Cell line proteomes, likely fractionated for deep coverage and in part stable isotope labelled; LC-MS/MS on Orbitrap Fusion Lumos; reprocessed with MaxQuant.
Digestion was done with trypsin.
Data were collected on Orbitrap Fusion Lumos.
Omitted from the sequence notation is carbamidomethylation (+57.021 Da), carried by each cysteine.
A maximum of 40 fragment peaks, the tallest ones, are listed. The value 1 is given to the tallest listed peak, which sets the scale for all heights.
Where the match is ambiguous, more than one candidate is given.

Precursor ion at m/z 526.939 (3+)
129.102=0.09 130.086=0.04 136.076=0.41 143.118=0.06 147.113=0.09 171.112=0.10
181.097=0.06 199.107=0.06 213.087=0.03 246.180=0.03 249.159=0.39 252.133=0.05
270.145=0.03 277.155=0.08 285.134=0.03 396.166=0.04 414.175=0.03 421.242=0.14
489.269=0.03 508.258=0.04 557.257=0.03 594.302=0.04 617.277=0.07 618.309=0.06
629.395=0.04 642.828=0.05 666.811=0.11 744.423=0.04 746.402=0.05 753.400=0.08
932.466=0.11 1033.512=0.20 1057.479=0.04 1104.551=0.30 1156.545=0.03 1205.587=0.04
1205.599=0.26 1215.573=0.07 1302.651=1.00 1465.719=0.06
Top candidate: IYPTATGEKEENVK
Confidence: almost certain, 99%
Elemental formula: C69H111N17O25
Calculated monoisotopic mass: 1577.7937 Da
Matched intensity: 81%
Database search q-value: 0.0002
Measured neutral mass: 1577.795 Da
Peak assignments: 129.102 = y1-H2O | 130.086 = y1-NH3 | 136.076 = imm Y | 147.113 = y1 | 171.112 = internal PT-CO | 181.097 = internal PT-H2O | 199.107 = internal PT | 246.180 = y2 | 249.159 = a2 | 252.133 = internal PTA-H2O | 270.145 = internal PTA | 277.155 = b2 | 489.269 = y4 | 508.258 = y9-H2O++ | 557.257 = internal PTATGE | 594.302 = y11-H2O++ | 618.309 = y5 | 642.828 = y12-H2O++ | 746.402 = y6 | 932.466 = y8 | 1033.512 = y9 | 1104.551 = y10 | 1205.599 = y11 | 1302.651 = y12 | 1465.719 = y13